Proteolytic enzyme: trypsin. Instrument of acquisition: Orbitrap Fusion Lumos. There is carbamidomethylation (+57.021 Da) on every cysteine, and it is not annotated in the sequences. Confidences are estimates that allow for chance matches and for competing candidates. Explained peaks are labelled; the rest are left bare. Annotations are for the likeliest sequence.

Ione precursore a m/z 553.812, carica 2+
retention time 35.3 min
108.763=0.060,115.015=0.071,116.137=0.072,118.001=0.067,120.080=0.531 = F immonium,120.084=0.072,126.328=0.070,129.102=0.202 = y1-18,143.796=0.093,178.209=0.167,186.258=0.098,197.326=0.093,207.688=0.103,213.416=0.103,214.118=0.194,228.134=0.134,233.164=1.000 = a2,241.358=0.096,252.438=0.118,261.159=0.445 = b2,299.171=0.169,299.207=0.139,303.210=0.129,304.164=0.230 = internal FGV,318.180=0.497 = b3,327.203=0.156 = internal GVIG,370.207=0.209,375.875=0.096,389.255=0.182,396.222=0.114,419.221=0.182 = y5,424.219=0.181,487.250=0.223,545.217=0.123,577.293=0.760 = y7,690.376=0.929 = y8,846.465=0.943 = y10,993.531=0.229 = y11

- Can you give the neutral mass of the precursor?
  Take the m/z, subtract 1.00728, multiply what remains by 2, and you get 1105.609 Da.

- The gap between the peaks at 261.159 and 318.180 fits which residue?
  Gap: 57.021 | Match: glycine (G) | Residue mass: 57.021

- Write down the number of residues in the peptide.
  12 amino acid residues.

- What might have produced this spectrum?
  #1 IFGVIGTSGAGK [0.99]

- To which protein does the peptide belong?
  ABC transporter, ATPase subunit (Fjoh_3986, A5FCR6), residues 33 to 44.